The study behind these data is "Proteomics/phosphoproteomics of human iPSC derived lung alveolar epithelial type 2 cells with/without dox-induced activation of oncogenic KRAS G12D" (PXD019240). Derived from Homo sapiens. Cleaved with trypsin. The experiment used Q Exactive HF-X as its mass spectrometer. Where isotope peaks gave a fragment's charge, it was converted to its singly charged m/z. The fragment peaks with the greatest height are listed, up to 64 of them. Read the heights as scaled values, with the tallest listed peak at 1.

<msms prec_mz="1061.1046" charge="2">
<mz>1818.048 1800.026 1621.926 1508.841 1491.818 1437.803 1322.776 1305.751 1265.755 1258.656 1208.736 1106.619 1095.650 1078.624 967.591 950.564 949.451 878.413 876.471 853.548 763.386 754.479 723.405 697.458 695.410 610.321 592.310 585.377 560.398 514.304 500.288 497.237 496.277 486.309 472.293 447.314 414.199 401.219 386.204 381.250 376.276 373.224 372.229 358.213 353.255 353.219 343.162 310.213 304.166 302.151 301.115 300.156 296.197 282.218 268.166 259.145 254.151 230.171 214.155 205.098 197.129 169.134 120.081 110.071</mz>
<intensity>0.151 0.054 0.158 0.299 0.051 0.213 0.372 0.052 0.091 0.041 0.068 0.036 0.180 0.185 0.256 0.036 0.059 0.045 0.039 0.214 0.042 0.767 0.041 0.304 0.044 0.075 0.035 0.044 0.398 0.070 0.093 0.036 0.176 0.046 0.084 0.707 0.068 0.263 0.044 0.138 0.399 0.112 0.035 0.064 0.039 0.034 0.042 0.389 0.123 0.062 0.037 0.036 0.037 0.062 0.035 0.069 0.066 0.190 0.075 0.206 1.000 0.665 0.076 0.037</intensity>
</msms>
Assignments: y1 = 376.28; y2 = 447.31; y3 = 560.40; y4 = 697.46; y5 = 754.48; y6 = 853.55; y7 = 967.59; y8 = 1095.65; y9 = 1208.74; y10 = 1265.76; y11 = 1322.78; y12 = 1437.80; y13 = 1508.84; y14 = 1621.93; y16 = 1818.05; b2 = 205.10; b3 = 304.17; b4 = 401.22; b5 = 500.29; y7-NH3 = 950.56; y8-NH3 = 1078.62; y11-NH3 = 1305.75; y13-NH3 = 1491.82; y16-H2O = 1800.03; a4 = 373.22; a5 = 472.29; internal VP-CO = 169.13; internal VP = 197.13; internal GVP = 254.15; internal VPV = 296.20; internal IAD = 300.16; internal ADGG = 301.12; internal PVI = 310.21; internal DGGI = 343.16; internal GVPV = 353.22; internal PVIA = 381.25; internal PVIAD = 496.28; immonium H = 110.07; immonium F = 120.08; cleaved tag = 230.17
Best candidate: FGVPVIADGGIQNVGHIAK(+229.16), probability 0.99
Calculated mass: 2120.1945 Da | Cleavages seen: 17 of 18 | Protein: Inosine-5'-monophosphate dehydrogenase 2 (IMPDH2, P12268) | Residues: 357-375 | Taxon: Homo sapiens | Precursor neutral mass: 2120.195 Da